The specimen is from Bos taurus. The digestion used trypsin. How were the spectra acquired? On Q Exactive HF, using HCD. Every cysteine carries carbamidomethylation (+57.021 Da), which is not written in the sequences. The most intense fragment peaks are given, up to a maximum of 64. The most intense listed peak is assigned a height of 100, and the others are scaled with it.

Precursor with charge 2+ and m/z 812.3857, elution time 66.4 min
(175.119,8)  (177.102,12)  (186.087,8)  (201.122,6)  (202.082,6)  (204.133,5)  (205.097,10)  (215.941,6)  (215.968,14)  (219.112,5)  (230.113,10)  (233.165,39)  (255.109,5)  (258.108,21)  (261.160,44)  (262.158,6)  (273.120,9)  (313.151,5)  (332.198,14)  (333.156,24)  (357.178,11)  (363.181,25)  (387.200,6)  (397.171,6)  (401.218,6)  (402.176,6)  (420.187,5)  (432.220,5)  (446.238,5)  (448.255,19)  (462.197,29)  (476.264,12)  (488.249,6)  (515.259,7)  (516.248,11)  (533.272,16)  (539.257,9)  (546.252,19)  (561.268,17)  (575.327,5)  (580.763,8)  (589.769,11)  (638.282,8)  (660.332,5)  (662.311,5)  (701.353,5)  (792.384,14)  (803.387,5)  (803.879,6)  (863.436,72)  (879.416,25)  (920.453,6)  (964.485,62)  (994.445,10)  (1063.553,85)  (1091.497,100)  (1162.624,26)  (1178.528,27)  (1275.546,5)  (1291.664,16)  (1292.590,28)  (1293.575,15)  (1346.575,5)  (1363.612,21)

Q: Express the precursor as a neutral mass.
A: 1622.757 Da, i.e. (m/z − 1.00728) × 2.

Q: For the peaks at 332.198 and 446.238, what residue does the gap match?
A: The residue matching the gap of 114.040 is asparagine (N), residue mass 114.043.

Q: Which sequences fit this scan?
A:
1) IFANSPDSGCVLGMR, 0.99

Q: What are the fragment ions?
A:
* 175.119 = y1
* 186.087 = internal-AN
* 202.082 = internal-NS
* 219.112 = internal-FA
* 233.165 = a2
* 255.109 = internal-ANS-H2O
* 261.160 = b2
* 273.120 = internal-ANS
* 332.198 = b3
* 363.181 = y3
* 420.187 = internal-FANS
* 446.238 = b4
* 476.264 = y4
* 515.259 = b5-H2O
* 516.248 = b5-NH3
* 533.272 = b5
* 546.252 = y10²⁺
* 580.763 = y11-H2O²⁺
* 589.769 = y11²⁺
* 638.282 = y12-NH3²⁺
* 792.384 = y7
* 803.387 = precursor-H2O²⁺
* 879.416 = y8
* 994.445 = y9
* 1091.497 = y10
* 1178.528 = y11
* 1275.546 = y12-NH3
* 1346.575 = y13-NH3
* 1363.612 = y13
Another precursor seems to contribute: GFQEVVTPNIYNSR [z=2] - b2 205.097, b3 333.156, b4 462.197, y4 539.257, b5 561.268, b6 660.332, y7 863.436, y8 964.485, y9 1063.553, y10 1162.624, y11 1291.664